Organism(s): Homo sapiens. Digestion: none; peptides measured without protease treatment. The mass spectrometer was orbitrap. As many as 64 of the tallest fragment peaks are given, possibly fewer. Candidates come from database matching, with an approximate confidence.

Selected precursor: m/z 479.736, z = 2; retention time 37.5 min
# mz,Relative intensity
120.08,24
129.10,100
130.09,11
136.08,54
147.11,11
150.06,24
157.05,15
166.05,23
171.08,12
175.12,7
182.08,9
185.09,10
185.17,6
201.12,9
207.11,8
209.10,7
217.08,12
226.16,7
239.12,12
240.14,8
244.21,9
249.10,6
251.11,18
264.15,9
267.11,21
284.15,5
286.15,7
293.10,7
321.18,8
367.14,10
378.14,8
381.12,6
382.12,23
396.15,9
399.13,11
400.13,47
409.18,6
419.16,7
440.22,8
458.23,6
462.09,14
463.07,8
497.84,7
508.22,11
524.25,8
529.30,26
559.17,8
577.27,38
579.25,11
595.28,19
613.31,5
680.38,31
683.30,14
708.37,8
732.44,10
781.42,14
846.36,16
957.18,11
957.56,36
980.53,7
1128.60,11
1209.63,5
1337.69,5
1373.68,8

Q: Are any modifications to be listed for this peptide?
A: No modification to report.

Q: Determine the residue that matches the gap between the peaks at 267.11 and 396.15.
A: They sit 129.04 apart, and that matches glutamate (E) (residue mass 129.04).

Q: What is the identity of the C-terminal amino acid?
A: Methionine, M.

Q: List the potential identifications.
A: HEEKALTM (confidence 0.99)

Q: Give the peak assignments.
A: y1 (150.06), y2 (251.11), b2 (267.11), b3 (396.15), b4 (524.25), b5 (595.28), b6 (708.37), b2-18 (249.10), b3-18 (378.14), b5-18 (577.27), a2 (239.12), a6 (680.38)

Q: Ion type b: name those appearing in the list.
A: b2, b3, b4, b5 and b6.

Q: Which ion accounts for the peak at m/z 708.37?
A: The peak at m/z 708.37 is the ion b6, which here means the first 6 residues (HEEKAL), charge 1+.

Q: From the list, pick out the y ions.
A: y1 and y2.

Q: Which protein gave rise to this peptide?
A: NF-kappa-B inhibitor alpha (NFKBIA, P25963), residues 84 to 91.